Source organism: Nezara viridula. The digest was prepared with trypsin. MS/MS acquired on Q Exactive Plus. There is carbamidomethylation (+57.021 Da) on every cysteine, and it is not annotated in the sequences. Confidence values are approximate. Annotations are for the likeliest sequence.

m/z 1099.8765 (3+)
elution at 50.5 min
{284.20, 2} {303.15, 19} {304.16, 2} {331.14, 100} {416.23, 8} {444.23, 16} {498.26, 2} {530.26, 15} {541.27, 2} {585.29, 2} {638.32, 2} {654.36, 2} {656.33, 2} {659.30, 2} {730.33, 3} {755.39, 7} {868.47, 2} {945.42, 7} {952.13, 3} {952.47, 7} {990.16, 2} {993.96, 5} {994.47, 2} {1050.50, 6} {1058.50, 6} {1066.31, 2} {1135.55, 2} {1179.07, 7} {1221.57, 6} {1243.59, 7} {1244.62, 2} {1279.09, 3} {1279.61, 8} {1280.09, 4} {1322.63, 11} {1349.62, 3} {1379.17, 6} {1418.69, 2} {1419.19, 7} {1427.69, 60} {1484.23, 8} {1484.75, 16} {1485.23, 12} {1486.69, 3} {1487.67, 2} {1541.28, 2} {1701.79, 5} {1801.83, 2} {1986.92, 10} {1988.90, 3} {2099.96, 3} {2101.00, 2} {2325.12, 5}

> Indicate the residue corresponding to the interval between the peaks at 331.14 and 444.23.
It works out to 113.09, which fits leucine or isoleucine (L/I) (residue mass 113.08).

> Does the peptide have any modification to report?
No, none to report.

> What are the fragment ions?
304.16  y2 +ER
530.26  y4 +PE
659.30  y5 +E
730.33  y6 +A
945.42  y9 +GSA
1058.50  y10 +L
1221.57  y11 +Y
1349.62  y12 +Q
1486.69  y13 +H
1701.79  y15 +SQ
1986.92  y18 +GEV
993.96  y18++
1050.50  y19++ +I
1135.55  y21++ +AV
1179.07  y22++ +S
1243.59  y23++ +E
1279.09  y24++ +A
1322.63  y25++ +S
1379.17  y26++ +I
1427.69  y27++ +P
1484.23  y28++ +L
331.14  b3 +CGI
444.23  b4 +L
541.27  b5 +P
654.36  b6 +I
1418.69  y27-H2O++
1419.19  y27-NH3++
303.15  a3
416.23  a4
284.20  internal GIL
498.26  internal PISAE
585.29  internal PISAES

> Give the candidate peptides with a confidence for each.
CGILPISAESAVIGEVSQHQYLGSAAEPEER
How sure: 99%
Next best: none found

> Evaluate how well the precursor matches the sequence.
Calc. m/z 1099.8734, error +2.8 ppm.

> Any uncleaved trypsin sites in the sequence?
No, none.

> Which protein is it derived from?
Class II aldolase/adducin N-terminal domain-containing protein (NEZAVI_LOCUS7569, A0A9P0H9I8), residues 240 to 270.

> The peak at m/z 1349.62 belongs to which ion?
It is y12 at m/z 1349.62: the last 12 residues (QYLGSAAEPEER), charge 1+.